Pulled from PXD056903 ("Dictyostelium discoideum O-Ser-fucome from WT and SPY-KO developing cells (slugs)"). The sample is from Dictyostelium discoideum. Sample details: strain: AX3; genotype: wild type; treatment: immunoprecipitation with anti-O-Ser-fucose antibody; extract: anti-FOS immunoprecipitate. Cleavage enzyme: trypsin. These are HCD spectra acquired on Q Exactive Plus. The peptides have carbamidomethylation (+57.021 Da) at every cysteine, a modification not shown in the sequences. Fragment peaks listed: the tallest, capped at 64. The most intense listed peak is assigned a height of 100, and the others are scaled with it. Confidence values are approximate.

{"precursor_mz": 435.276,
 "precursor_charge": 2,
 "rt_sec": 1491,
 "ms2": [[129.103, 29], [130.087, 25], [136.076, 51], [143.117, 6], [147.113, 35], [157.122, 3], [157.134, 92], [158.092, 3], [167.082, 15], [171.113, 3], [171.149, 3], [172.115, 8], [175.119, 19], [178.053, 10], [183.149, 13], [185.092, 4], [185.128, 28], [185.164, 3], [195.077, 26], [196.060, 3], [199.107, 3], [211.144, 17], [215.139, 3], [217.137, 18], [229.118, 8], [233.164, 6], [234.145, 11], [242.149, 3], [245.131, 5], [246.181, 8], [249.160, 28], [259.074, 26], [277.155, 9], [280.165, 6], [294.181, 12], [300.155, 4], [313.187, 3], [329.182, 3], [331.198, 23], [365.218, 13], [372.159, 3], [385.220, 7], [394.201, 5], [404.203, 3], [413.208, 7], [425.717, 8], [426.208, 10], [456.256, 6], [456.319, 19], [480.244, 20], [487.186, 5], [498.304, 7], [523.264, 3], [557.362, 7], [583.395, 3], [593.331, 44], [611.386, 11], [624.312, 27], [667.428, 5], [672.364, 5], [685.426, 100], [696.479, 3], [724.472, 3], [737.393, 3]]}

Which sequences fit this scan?
AIGATPLVK
Assignment confidence: 98%

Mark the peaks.
147.113: y1
246.181: y2
456.319: y4
557.362: y5
685.426: y7
185.128: b2
242.149: b3
313.187: b4
129.103: y1-H2O
130.087: y1-NH3
157.134: a2

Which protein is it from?
T-complex protein 1 subunit theta (cct8, Q552J0), residues 321 to 329.

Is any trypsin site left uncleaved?
The peptide contains none.

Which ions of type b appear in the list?
b2, b3 and b4.

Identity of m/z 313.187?
At m/z 313.187: b4, corresponding to the first 4 residues (AIGA), charge 1+.